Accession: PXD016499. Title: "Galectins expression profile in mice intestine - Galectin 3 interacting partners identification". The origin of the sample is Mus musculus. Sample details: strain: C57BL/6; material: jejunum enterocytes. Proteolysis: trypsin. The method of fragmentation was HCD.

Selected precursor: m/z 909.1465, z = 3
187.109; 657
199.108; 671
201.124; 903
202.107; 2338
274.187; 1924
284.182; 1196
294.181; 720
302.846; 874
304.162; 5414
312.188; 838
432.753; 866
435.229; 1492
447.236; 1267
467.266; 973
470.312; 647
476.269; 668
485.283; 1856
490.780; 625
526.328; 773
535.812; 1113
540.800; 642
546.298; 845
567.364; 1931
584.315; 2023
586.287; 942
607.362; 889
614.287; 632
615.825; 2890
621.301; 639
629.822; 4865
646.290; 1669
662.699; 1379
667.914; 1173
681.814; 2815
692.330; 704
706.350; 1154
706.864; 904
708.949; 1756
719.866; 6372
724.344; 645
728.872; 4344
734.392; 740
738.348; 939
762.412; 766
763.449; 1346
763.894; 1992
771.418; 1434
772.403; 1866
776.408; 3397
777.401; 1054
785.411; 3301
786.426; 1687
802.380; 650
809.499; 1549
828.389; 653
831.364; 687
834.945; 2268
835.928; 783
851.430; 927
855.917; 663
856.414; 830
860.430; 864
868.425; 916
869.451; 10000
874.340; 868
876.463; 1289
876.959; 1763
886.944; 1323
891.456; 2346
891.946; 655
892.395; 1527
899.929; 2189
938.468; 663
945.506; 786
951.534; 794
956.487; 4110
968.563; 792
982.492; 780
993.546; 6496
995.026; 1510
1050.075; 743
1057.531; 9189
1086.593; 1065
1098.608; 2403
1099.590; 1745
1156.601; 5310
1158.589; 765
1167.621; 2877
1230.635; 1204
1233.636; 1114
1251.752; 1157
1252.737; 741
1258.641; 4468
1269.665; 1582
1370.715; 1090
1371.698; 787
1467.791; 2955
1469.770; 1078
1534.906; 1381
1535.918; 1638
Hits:
#1 RLLSHGVTSFC(+57.02)PTLVTSPPEVYHK: 0.99
PTMs: carbamidomethylation on C11; Elemental formula: C123H193N33O35S; Source protein: N-acetylglucosamine-6-phosphate deacetylase (Amdhd2, Q8JZV7); Protein positions: 97-120; Organism: Mus musculus; Order not fixed by the main ion series: R1-S4, G6-V7, P19-E20, Y22-K24
Interpreted peaks: 199.11 (internal PT); 201.12 (internal LS); 432.75 (b8++); 435.23 (y7++); 447.24 (y3); 467.27 (b9-H2O++); 470.31 (b4); 476.27 (b9++); 540.80 (b10-H2O++); 546.30 (y4); 586.29 (internal PPEVY); 607.36 (b5); 621.30 (b11-NH3++); 629.82 (b11++); 719.87 (b13-H2O++); 728.87 (b13++); 734.39 (y13++); 763.45 (b7); 772.40 (y6); 776.41 (b14-H2O++); 785.41 (b14++); 834.95 (b15++); 851.43 (y7-H2O); 869.45 (y7); 876.46 (b16-H2O++); 876.96 (b16-NH3++); 938.47 (y8-H2O); 951.53 (b9); 956.49 (y8); 1057.53 (y9); 1098.61 (b10); 1156.60 (y10); 1230.64 (a11); 1258.64 (b11); 1269.67 (y11); 1370.72 (y12); 1467.79 (y13)